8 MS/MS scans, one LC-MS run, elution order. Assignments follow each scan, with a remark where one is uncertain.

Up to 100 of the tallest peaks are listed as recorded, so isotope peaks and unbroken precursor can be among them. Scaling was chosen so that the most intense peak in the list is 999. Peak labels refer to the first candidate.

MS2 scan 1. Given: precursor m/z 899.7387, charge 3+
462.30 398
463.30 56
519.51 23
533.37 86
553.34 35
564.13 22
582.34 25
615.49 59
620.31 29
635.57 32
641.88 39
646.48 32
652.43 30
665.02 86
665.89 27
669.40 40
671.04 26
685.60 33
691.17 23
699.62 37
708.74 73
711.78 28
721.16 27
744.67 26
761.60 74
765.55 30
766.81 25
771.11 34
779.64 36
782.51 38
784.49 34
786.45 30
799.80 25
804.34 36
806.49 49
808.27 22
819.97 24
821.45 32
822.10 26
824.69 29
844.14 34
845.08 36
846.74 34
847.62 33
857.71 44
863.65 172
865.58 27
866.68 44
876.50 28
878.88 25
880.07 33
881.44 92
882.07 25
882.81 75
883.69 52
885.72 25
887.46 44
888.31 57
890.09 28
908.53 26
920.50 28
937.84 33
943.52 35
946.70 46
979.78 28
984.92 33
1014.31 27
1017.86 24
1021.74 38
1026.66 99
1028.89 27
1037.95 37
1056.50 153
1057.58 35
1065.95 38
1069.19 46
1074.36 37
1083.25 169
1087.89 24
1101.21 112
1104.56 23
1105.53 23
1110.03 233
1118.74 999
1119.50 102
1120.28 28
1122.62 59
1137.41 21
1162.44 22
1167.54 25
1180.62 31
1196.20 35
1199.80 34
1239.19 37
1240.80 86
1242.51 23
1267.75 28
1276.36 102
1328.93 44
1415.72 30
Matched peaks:
y4 462.30
y4 isotope 463.30
y5 533.37
y6 646.48
b12²⁺ 665.02
y7 806.49
y15²⁺ 821.45
y8 920.50
b8 943.52
b18²⁺ 1026.66
b9 1056.50
b9 isotope 1057.58
b19²⁺ 1083.25
y10-H2O 1104.56
b20²⁺ 1118.74
y10 1122.62
b22²⁺ 1240.80
b23²⁺ 1276.36
b13 1415.72
Possible identities:
1. [Carbamidomethyl]-YDAANHDVISNASC[Carbamidomethyl]TTNC[Carbamidomethyl]LAPFAK: 0.45
2. YDAANH[Carbamidomethyl]DVISNASC[Carbamidomethyl]TTNC[Carbamidomethyl]LAPFAK: 0.10
3. YD[Carbamidomethyl]AANHDVISNASC[Carbamidomethyl]TTNC[Carbamidomethyl]LAPFAK: 0.10
The doubt is over which residue is modified.

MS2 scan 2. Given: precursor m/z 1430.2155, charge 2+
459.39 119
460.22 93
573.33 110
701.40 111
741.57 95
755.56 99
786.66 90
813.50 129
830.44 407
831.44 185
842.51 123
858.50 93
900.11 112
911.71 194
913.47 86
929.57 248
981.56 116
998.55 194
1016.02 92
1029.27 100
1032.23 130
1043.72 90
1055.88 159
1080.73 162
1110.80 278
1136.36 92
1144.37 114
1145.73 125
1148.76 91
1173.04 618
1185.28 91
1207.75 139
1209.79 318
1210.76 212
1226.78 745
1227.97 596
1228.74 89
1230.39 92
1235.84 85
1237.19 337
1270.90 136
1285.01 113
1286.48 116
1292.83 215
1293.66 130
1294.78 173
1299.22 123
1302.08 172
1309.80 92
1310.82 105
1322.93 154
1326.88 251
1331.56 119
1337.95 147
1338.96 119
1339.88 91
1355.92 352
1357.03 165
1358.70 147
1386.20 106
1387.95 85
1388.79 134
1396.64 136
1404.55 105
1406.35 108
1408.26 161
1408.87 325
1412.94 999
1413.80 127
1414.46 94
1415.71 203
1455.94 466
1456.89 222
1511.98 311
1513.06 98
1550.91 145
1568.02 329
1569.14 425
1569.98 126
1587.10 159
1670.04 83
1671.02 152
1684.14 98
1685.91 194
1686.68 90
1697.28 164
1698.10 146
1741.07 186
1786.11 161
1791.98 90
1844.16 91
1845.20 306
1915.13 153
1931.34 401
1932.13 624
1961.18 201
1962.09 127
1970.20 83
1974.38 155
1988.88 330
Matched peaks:
y4 459.39
b5 573.33
b6 701.40
b7-NH3 813.50
b7 830.44
b7 isotope 831.44
y8 842.51
b8-H2O 911.71
b8 929.57
b9-H2O 998.55
y10 1055.88
y21²⁺ 1144.37
b10-H2O 1145.73
y22²⁺ 1173.04
y12-NH3 1209.79
y12-NH3 isotope 1210.76
y12 1226.78
y12 isotope 1227.97
y23²⁺ 1237.19
b11 1292.83
b11 isotope 1293.66
y24²⁺ 1302.08
y13 1355.92
y13 isotope 1357.03
b12-H2O 1387.95
b12-NH3 1388.79
y15 1568.02
y17 1844.16
y18 1931.34
b17 1961.18
b17 isotope 1962.09
Possible identities:
1. [Carbamidomethyl]-SLEEGQEVSFEIVEGNRGPQASNVVK: 0.60
2. SLE[Carbamidomethyl]EGQEVSFEIVEGNRGPQASNVVK: 0.10
The doubt is over which residue is modified.

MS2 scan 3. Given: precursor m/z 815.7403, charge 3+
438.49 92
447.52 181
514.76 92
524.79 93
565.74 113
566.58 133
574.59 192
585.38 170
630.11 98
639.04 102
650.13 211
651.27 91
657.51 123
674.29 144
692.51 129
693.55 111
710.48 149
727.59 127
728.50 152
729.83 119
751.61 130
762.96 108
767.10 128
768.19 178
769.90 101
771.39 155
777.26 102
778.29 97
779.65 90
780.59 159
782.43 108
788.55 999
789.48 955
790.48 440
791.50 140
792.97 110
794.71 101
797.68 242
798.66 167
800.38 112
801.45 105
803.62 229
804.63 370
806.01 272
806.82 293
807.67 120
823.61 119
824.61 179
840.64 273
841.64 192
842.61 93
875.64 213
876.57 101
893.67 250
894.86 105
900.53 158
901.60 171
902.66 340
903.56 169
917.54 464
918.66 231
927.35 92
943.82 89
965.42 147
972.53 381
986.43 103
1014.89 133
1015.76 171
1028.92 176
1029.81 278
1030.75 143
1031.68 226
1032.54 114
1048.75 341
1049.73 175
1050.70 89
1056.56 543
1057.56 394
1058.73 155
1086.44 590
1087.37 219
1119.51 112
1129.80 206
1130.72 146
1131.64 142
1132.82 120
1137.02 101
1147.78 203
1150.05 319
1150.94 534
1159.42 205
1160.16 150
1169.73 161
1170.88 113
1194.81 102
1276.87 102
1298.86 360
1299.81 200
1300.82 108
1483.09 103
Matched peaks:
b7²⁺ 447.52
y9²⁺ 574.59
y10²⁺ 639.04
b10²⁺ 650.13
b5 692.51
y12²⁺ 777.26
b6-H2O 788.55
y6 803.62
b7-H2O 875.64
b7-H2O isotope 876.57
b7 893.67
b7 isotope 894.86
y7 917.54
y7 isotope 918.66
y8 1048.75
y8 isotope 1049.73
b8 1056.56
b8 isotope 1057.56
b17²⁺ 1086.44
y9 1147.78
b18²⁺ 1150.05
b9 1169.73
b9 isotope 1170.88
y10 1276.87
b10 1298.86
b10 isotope 1299.81
Possible identities:
1. [Carbamidomethyl]-LFRFANSYLEVMNERENQK: 0.60

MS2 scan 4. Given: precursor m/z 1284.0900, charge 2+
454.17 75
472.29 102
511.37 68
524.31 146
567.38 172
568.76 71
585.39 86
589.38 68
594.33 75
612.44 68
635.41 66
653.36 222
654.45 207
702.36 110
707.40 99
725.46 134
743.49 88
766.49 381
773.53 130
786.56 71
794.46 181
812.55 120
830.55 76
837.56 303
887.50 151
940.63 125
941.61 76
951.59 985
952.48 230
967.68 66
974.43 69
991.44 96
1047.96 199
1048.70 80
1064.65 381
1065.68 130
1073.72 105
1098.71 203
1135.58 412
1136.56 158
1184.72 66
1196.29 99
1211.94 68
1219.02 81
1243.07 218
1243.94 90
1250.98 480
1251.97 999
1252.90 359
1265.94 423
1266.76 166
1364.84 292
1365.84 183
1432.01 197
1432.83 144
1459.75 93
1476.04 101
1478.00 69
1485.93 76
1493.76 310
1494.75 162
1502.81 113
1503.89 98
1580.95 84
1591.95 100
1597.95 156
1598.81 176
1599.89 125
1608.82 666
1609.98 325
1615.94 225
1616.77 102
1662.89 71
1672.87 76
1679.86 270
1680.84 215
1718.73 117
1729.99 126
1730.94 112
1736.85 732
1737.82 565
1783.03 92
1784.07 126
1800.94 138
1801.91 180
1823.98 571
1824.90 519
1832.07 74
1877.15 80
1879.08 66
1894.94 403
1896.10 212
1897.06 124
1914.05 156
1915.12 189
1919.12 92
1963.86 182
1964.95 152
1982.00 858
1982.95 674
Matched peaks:
b5 472.29
y4 524.31
b6-H2O 567.38
b6 585.39
y5-H2O 635.41
y5 653.36
b8-H2O 725.46
b8 743.49
y6 766.49
b9-H2O 812.55
b9 830.55
y7 837.56
b10 887.50
b11-H2O 940.63
y8 951.59
y8 isotope 952.48
y9 1064.65
y9 isotope 1065.68
b12 1073.72
y21²⁺ 1098.71
y10 1135.58
y10 isotope 1136.56
b13-H2O 1184.72
y12 1364.84
y12 isotope 1365.84
y13 1493.76
y13 isotope 1494.75
b16 1502.81
b16 isotope 1503.89
b17-NH3 1598.81
b17-NH3 isotope 1599.89
y14 1608.82
y14 isotope 1609.98
b17 1615.94
b17 isotope 1616.77
y15-NH3 1662.89
y15 1679.86
y15 isotope 1680.84
b18 1729.99
b18 isotope 1730.94
y16 1736.85
y16 isotope 1737.82
b19-H2O 1783.03
b19 1800.94
b19 isotope 1801.91
y17 1823.98
y17 isotope 1824.90
y18 1894.94
y18 isotope 1896.10
b20 1914.05
b20 isotope 1915.12
y19 1982.00
y19 isotope 1982.95
Possible identities:
1. GAEITISASGADENDALNALEETM[Oxidation]K as its M+1 isotope: 0.90
Intensity explained: 67%
Backbone bonds with an ion: 17 of 24
Protein: Phosphocarrier protein HPr (ptsH, P08877)
Location: 58-82

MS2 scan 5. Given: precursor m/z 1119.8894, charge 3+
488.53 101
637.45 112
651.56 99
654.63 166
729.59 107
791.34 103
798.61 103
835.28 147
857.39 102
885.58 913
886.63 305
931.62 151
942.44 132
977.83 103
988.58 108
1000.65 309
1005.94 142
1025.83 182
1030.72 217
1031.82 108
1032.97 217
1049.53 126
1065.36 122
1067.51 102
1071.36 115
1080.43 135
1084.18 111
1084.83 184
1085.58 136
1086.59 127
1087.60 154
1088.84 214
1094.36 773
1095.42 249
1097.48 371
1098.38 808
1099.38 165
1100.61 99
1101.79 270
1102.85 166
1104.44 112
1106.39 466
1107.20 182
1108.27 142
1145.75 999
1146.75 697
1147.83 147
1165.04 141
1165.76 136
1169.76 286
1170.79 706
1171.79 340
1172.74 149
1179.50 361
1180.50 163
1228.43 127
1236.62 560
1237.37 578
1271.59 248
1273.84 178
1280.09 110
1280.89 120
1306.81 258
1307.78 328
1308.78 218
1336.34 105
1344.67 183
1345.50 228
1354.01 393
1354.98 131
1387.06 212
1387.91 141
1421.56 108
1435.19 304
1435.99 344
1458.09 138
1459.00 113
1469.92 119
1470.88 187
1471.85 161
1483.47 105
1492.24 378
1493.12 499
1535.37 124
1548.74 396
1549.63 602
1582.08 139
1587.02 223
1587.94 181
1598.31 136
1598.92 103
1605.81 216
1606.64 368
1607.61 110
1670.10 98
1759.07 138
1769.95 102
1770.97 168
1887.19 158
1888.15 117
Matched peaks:
y4 488.53
b10²⁺ 637.45
y5 651.56
y11²⁺ 654.63
b12²⁺ 729.59
y6 798.61
y7 885.58
y7 isotope 886.63
y8 1000.65
b17²⁺ 1025.83
b8 1030.72
b8 isotope 1031.82
b18²⁺ 1094.36
y19²⁺ 1106.39
b9 1145.75
b9 isotope 1146.75
y10 1170.79
y10 isotope 1171.79
b20²⁺ 1179.50
b21²⁺ 1236.62
b10 1273.84
y11 1307.78
y11 isotope 1308.78
b23²⁺ 1354.01
b24²⁺ 1435.19
y12 1470.88
y12 isotope 1471.85
b25-H2O²⁺ 1483.47
b25²⁺ 1492.24
b26²⁺ 1548.74
b13 1587.02
b13 isotope 1587.94
y13 1598.92
b27²⁺ 1605.81
b15 1759.07
y15 1770.97
b16 1887.19
b16 isotope 1888.15
Possible identities:
1. YNQLLRIEDQLAETAQYHGIN[Deamidated]SFYNLNK as its M+1 isotope: 0.90
Intensity explained: 50%
Backbone bonds with an ion: 17 of 27
Protein: Enolase (eno, P37869)
Location: 403-430

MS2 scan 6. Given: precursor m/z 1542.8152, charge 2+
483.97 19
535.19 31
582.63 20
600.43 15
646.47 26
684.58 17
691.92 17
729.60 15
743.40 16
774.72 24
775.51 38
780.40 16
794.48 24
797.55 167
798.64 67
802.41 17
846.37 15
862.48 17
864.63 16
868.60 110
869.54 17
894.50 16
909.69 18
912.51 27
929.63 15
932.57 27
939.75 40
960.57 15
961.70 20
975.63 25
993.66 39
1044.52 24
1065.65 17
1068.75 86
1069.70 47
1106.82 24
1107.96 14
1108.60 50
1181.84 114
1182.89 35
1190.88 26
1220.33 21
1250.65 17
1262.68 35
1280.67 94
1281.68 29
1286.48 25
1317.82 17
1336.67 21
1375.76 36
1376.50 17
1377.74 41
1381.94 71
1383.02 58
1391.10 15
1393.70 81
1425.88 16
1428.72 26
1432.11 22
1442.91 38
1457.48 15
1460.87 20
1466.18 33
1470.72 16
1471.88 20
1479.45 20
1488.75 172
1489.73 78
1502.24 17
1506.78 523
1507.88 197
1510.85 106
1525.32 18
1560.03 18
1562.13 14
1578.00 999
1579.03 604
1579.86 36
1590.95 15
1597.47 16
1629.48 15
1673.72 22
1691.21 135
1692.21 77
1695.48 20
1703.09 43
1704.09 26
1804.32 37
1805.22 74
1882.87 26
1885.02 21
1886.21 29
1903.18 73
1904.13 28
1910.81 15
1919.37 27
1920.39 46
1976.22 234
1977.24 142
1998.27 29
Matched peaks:
b6 646.47
b7-H2O 775.51
b9-H2O 975.63
b9 993.66
y10 1069.70
b10 1108.60
y23²⁺ 1220.33
b12-H2O 1262.68
b12 1280.67
b12 isotope 1281.68
b13-H2O 1375.76
b13 1393.70
b14-H2O 1488.75
b14 1506.78
b14 isotope 1507.88
y15 1579.03
y15 isotope 1579.86
b16 1703.09
b16 isotope 1704.09
y17 1805.22
b18-H2O 1885.02
y19 1977.24
b19-H2O 1998.27
Possible identities:
1. IGM[Oxidation]TQVFAEN[Deamidated]GDLIPVTVIEAAPN[Deamidated]VVLQK: 0.40
2. IGM[Oxidation]TQVFAEN[Deamidated]GDLIPVTVIEAAPNVVLQ[Deamidated]K: 0.35
3. IGM[Oxidation]TQVFAEN[Deamidated]GDLIPVTVIEAAPNVVLQK as its M+1 isotope: 0.20
Protein: Large ribosomal subunit protein uL3 (rplC, P42920)
Location: 10-38

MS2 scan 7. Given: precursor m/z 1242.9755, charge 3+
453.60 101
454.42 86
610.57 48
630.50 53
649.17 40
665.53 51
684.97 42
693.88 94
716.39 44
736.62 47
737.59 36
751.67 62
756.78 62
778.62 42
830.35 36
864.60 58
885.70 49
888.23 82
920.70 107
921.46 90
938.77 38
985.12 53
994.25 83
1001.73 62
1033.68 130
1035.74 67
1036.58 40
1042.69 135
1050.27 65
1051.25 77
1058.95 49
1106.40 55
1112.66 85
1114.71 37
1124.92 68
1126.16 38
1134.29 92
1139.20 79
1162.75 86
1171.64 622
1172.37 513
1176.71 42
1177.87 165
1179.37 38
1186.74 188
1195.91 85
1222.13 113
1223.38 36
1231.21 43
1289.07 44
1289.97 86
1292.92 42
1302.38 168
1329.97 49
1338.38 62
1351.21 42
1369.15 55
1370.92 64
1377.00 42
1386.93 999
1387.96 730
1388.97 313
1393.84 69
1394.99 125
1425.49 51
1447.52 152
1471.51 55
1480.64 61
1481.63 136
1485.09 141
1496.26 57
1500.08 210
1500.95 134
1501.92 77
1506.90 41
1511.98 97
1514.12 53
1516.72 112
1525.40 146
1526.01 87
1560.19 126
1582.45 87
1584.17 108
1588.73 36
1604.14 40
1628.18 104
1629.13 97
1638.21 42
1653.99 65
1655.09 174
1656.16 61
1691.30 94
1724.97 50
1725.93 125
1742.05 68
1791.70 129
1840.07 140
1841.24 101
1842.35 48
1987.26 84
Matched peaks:
b5 453.60
b8 736.62
b15²⁺ 756.78
y8 885.70
b19²⁺ 920.70
b20²⁺ 994.25
b11-H2O 1035.74
b11-H2O isotope 1036.58
b22²⁺ 1114.71
b12 1124.92
y10 1176.71
y33³⁺ or y21-H2O²⁺ 1177.87
y21²⁺ 1186.74
y22²⁺ 1222.13
y11 1289.97
y23²⁺ 1302.38
y12 1386.93
y12 isotope 1387.96
y13 1500.08
y13 isotope 1500.95
b15 1511.98
b29²⁺ 1560.19
b30²⁺ 1588.73
y14 1628.18
y14 isotope 1629.13
y30²⁺ 1638.21
b17 1653.99
b18 1724.97
b19 1840.07
b19 isotope 1841.24
b20 1987.26
Possible identities:
1. [Delta:H(2)C(2)]-LGANAILGVSMAC[Carbamidomethyl]ARAAADFLQIPLYQYLGGFNSK: 0.80

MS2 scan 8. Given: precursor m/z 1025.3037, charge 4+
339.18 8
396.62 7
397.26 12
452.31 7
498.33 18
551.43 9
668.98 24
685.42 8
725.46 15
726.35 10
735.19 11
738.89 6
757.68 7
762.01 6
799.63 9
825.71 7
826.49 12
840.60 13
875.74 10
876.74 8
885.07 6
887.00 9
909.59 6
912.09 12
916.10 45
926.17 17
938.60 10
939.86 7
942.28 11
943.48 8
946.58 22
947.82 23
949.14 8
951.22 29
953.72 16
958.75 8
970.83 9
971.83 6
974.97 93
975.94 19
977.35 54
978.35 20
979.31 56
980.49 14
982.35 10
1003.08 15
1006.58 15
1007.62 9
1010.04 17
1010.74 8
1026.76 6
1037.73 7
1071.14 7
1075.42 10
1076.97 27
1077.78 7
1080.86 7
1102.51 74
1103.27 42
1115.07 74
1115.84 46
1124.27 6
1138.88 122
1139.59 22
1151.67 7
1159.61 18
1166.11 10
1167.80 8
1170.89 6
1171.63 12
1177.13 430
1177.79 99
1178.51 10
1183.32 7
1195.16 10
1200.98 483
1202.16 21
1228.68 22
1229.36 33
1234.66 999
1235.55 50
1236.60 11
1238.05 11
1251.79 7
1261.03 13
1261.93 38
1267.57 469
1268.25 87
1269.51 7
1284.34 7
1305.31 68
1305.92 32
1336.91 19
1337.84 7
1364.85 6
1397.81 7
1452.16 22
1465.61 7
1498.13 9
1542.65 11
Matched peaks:
y12²⁺ 668.98
y26³⁺ 916.10
y28³⁺ 977.35
y31³⁺ 1076.97
y21²⁺ 1102.51
y32³⁺ 1115.07
y33³⁺ 1138.88
y34³⁺ 1177.13
y35³⁺ 1200.98
y36³⁺ 1234.66
y37³⁺ 1267.57
y38³⁺ 1305.31
Possible identities:
1. ALIVTADANEAVALSARNIPGVTVVEAN[Deamidated]GINVLDVVNHEK as its M+1 isotope: 0.80

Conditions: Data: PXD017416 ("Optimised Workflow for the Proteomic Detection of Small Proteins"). The sample comes from Bacillus subtilis subsp. subtilis str. 168. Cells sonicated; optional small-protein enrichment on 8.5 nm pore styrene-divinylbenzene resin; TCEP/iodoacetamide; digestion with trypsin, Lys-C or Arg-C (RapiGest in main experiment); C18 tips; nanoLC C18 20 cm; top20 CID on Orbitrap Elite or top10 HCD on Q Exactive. Sample conditions: strain: 168 trp+; material: cells (intracellular proteins); extract: Lys-C digest; method: LTQ Orbitrap Elite, CID. enzyme=trypsin. Note that fragmentation was by CID. Fragments were measured at unit resolution, so match them within 0.5 m/z.